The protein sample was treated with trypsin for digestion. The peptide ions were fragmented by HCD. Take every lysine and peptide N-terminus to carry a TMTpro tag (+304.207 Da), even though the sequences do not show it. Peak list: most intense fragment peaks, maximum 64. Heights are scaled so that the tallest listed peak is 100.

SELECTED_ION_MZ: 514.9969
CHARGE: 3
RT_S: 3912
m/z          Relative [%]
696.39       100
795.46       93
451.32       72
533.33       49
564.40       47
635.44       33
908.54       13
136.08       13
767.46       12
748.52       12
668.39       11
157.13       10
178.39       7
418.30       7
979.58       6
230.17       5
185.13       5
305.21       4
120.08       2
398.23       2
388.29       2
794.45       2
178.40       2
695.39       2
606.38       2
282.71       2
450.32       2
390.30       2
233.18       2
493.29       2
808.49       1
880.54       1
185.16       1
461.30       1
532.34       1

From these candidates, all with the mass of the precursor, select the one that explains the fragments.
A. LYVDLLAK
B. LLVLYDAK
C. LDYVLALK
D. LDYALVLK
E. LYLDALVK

C - LDYVLALK.

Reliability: 99%
Peak assignments: 136.08 [imm(Y)]; 157.13 [LA-CO internal]; 185.13 [LA internal]; 282.71 [y2++]; 305.21 [intact tag]; 390.30 [a1+]; 418.30 [b1+]; 451.32 [y1+]; 533.33 [b2+]; 564.40 [y2+]; 635.44 [y3+]; 668.39 [a3+]; 696.39 [b3+]; 748.52 [y4+]; 767.46 [a4+]; 795.46 [b4+]; 880.54 [a5+]; 908.54 [b5+]; 979.58 [b6+]